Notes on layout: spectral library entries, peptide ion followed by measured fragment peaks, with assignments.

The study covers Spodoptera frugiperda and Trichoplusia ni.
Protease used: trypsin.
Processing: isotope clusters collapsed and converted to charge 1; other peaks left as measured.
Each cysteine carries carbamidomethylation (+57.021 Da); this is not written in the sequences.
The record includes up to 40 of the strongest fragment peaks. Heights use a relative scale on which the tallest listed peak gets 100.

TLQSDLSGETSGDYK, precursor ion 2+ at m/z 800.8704
129.10 ... 11.5 (y1-H2O)
130.09 ... 6.2 (y1-NH3)
136.08 ... 11.0 (immonium Y)
147.11 ... 12.6 (y1)
171.08 ... 5.2
187.14 ... 100.0 (a2)
198.09 ... 6.9 (internal QS-H2O)
199.07 ... 4.8
215.14 ... 24.6 (b2)
216.10 ... 12.6 (internal QS)
242.15 ... 8.3 (internal LQ)
276.10 ... 6.5
310.18 ... 37.2 (y2)
313.11 ... 9.4 (internal QSD-H2O)
313.19 ... 3.9
314.10 ... 4.1
331.12 ... 13.5 (internal QSD)
343.20 ... 7.5 (b3)
361.14 ... 5.4 (internal TSGD)
375.15 ... 4.3 (internal SGET)
399.19 ... 7.1
425.20 ... 6.9 (y3)
427.18 ... 3.8
482.22 ... 12.1 (y4)
496.20 ... 3.9
514.21 ... 3.7
569.26 ... 16.5 (y5)
634.23 ... 5.2
664.34 ... 5.8
670.30 ... 22.4 (y6)
856.37 ... 26.5 (y8)
925.39 ... 4.1 (y9-H2O)
931.44 ... 4.5 (b9)
943.40 ... 37.9 (y9)
1011.52 ... 16.5
1056.48 ... 15.7 (y10)
1059.42 ... 5.3
1171.51 ... 11.2 (y11)
1258.54 ... 21.9 (y12)
1368.59 ... 10.9 (y13-H2O)
Match confidence: 0.99

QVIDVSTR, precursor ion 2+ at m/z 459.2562
110.07 ... 56.2
113.07 ... 10.0
120.08 ... 28.4
129.10 ... 13.4
133.04 ... 20.4
136.08 ... 10.3
141.07 ... 12.7
155.12 ... 10.3
158.09 ... 19.1 (y1-NH3)
166.09 ... 21.0
175.12 ... 74.2 (y1)
182.13 ... 100.0
183.11 ... 65.5
186.09 ... 8.6
187.05 ... 12.1
187.11 ... 9.1 (internal VS)
200.14 ... 57.7 (a2)
201.12 ... 16.2 (internal ID-CO)
204.08 ... 38.1
210.12 ... 39.4 (b2-H2O)
228.13 ... 14.5 (b2)
229.12 ... 22.8 (internal ID)
232.07 ... 14.2
232.14 ... 24.5
259.14 ... 11.5 (y2-NH3)
267.12 ... 35.3
269.12 ... 10.9
271.17 ... 11.6
288.20 ... 77.2
330.15 ... 26.7
346.12 ... 11.2
346.17 ... 14.4 (y3-NH3)
363.20 ... 37.9 (y3)
445.17 ... 19.3
453.21 ... 9.0
462.27 ... 96.0 (y4)
577.29 ... 92.2 (y5)
687.38 ... 18.7
690.38 ... 86.8 (y6)
899.50 ... 19.7
Match confidence: 0.99

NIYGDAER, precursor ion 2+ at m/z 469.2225
110.07 ... 5.1
112.09 ... 2.1 (immonium R-NH3)
115.09 ... 1.4
116.07 ... 1.7
129.10 ... 2.5
136.08 ... 18.5 (immonium Y)
141.10 ... 12.3
155.12 ... 21.4
158.09 ... 4.3 (y1-NH3)
175.12 ... 26.6 (y1)
183.11 ... 19.8
183.15 ... 1.9
193.10 ... 1.3
200.14 ... 100.0 (a2)
201.09 ... 3.4 (internal AE)
211.11 ... 1.8 (b2-NH3)
226.12 ... 1.4
228.13 ... 9.8 (b2)
244.09 ... 2.1 (internal GDA)
249.16 ... 1.8
269.12 ... 2.8
287.14 ... 5.9 (y2-NH3)
304.16 ... 1.9 (y2)
336.12 ... 6.7 (internal YGD)
340.16 ... 1.9
358.17 ... 2.6 (y3-NH3)
373.14 ... 1.5 (internal GDAE)
375.20 ... 34.1 (y3)
379.16 ... 1.4
391.20 ... 1.3 (b3)
407.16 ... 1.6 (internal YGDA)
473.20 ... 1.8 (y4-NH3)
490.23 ... 4.2 (y4)
530.22 ... 2.5 (y5-NH3)
547.25 ... 26.9 (y5)
693.28 ... 5.3 (y6-NH3)
710.31 ... 69.8 (y6)
720.29 ... 1.5
833.38 ... 12.5
903.38 ... 1.5
Match confidence: 0.99